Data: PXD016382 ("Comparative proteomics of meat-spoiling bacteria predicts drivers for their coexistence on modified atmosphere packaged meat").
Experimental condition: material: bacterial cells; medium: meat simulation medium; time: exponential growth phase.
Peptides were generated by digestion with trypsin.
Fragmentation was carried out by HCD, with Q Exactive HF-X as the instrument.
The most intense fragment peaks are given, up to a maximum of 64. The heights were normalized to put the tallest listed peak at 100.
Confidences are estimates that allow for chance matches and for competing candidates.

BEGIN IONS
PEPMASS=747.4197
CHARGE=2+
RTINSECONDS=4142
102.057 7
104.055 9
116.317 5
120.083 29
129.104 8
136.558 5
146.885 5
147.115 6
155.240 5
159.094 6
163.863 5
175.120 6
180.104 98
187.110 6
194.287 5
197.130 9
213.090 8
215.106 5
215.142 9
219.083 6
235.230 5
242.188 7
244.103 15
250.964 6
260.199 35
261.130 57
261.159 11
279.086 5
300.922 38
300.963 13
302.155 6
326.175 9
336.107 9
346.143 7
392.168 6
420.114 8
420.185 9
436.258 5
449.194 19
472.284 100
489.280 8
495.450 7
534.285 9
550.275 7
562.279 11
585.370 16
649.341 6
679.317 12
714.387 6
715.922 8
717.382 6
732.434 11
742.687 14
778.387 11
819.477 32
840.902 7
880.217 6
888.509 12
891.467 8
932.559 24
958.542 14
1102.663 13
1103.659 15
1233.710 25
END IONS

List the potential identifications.
IM(ox)MGLLSFIPDLK
Probability correct: 0.99

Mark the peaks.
{"y1": 147.115, "y2": 260.199, "y4": 472.284, "y5": 585.370, "y6": 732.434, "y7": 819.477, "y8": 932.559, "y10": 1102.663, "y11": 1233.710, "b2": 261.130, "b3": 392.168, "b4": 449.194, "b5": 562.279, "y1-H2O": 129.104, "y2-H2O": 242.188, "b2-CH4SO": 197.130, "b8-H2O": 891.467, "a5": 534.285, "PD internal": 213.090, "M(ox)M internal": 279.086, "MGL internal": 302.155, "IPD internal": 326.175, "M(ox)MG internal": 336.107, "imm. M": 104.055, "imm. F": 120.083, "y10 M+1": 1103.659}

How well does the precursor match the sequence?
The calculated m/z comes out at 747.4089, for an error of +14.4 ppm.